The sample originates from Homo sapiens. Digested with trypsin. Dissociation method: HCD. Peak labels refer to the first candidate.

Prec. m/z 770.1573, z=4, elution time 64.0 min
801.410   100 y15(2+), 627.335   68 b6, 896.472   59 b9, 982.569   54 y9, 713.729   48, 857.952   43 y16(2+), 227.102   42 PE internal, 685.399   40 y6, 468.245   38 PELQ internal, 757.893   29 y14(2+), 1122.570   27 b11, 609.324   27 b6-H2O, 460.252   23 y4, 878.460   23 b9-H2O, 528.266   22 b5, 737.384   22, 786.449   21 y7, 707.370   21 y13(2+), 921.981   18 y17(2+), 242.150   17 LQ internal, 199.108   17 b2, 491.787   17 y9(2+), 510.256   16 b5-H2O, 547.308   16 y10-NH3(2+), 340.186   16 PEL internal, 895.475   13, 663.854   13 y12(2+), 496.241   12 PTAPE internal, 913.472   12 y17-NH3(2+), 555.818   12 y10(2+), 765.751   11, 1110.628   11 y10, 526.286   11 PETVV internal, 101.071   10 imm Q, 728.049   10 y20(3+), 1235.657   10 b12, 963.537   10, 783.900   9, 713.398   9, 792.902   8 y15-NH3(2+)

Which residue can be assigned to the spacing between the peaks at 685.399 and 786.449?
The observed gap, 101.050, agrees with the residue mass of threonine (T), 101.048.

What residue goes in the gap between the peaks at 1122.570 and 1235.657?
gap=113.087; residue=leucine or isoleucine (L/I); residue mass=113.084

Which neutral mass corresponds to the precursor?
(m/z − 1.00728) × 4 = 3076.600 Da.

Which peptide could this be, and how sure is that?
TPETVVPTAPELQISTSTDQPVTPKPTSR - 99%